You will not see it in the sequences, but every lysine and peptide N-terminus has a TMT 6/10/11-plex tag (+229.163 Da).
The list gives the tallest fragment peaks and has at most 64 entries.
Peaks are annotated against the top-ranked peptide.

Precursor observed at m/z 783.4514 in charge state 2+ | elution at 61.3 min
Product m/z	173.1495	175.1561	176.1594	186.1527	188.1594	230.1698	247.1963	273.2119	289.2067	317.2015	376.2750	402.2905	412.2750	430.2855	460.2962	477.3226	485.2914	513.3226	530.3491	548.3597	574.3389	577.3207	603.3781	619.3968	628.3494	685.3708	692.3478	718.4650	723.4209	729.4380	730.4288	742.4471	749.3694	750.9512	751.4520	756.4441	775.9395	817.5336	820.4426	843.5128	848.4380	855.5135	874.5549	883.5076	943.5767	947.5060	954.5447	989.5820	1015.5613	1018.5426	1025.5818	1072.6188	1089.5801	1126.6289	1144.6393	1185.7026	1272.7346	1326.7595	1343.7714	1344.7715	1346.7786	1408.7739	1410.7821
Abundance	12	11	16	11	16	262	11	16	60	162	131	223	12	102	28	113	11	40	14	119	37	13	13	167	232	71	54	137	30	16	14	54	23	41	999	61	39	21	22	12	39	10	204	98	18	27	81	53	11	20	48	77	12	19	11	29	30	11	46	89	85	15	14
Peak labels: cleaved tag = 230.17; a1 = 289.21; b1 = 317.20; y1 = 376.28; a2 = 402.29; b2-H2O = 412.28; b2 = 430.29; y2-NH3 = 460.30; y2 = 477.32; b3-CH4SO = 513.32; y3-H2O = 530.35; y3 = 548.36; b3 = 577.32; y4 = 619.40; b4-CH4SO = 628.35; b5-CH4SO = 685.37; b4 = 692.35; y5 = 718.47; b5 = 749.37; precursor-CH4SO^2 = 751.45; y6 = 817.53; a6 = 820.44; b6 = 848.44; y7 = 874.55; b7-CH4SO = 883.51; b7 = 947.51; b8-CH4SO = 954.54; y8 = 989.58; b8 = 1018.54; b9-CH4SO = 1025.58; y9-CH4SO = 1072.62; b9 = 1089.58; b10-CH4SO = 1126.63; y10-CH4SO = 1185.70
Candidate: SIM(ox)DGVVAATK
Confidence in the match: 99%
Other possibilities: none close
Formula: C62[13C]8H122N14[15N]2O21S; Theoretical neutral mass: 1564.8900 Da; Error: -1.1 ppm; Source protein: Phosphoglycerate kinase (Pgk, Q01604); Species: Drosophila melanogaster

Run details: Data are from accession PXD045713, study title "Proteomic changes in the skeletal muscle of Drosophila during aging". In terms of species, the sample is from Drosophila melanogaster. The peptides result from digestion with trypsin. Instrument = Orbitrap Fusion; fragmentation = HCD.